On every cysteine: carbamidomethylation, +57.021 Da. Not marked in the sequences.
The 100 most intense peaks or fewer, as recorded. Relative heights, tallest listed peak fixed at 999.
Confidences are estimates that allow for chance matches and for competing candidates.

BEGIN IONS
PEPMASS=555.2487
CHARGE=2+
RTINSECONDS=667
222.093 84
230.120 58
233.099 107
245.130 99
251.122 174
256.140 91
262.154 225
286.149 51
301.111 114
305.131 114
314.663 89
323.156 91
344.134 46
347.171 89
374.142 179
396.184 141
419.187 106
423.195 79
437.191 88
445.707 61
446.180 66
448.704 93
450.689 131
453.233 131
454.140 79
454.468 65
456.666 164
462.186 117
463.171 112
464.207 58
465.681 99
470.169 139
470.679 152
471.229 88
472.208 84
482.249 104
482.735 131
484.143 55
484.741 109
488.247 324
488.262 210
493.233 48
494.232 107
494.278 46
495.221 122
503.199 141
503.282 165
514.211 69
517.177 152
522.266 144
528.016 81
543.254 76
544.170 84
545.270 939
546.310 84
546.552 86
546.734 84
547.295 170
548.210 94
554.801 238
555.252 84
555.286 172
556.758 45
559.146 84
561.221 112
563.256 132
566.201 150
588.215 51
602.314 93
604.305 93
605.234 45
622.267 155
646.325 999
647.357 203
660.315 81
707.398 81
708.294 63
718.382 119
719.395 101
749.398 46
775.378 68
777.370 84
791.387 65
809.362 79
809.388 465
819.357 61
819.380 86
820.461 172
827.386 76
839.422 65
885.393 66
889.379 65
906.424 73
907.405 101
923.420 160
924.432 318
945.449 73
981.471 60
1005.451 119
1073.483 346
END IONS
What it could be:
1. DANYTGPESR - 99%
Monoisotopic mass: 1108.4785 Da
Precursor mass error: +3.9 ppm
Explained intensity: 30%
Bonds covered: 6 of 9
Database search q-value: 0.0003
Measured neutral mass: 1108.483 Da
Assigned peaks: 262.154 y2; 488.247 y4; 545.270 y5; 646.325 y6; 809.388 y7; 923.420 y8; 301.111 b3; 245.130 y2-NH3; 471.229 y4-NH3; 314.663 y6-H2O^2; 396.184 y7-H2O^2; 548.210 b5-NH3; 546.734 prec-NH3^2; 555.252 prec^2

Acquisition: The biological source of the sample is Arabidopsis thaliana. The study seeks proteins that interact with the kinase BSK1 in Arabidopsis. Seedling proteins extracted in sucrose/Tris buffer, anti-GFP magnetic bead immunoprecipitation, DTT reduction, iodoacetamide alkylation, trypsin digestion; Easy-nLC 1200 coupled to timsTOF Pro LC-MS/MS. Sample conditions: material: seedlings; time: 10 days; extract: anti-GFP immunoprecipitation. Protease used: trypsin. The peptide ions were fragmented by CID; the mass spectrometer was timsTOF Pro.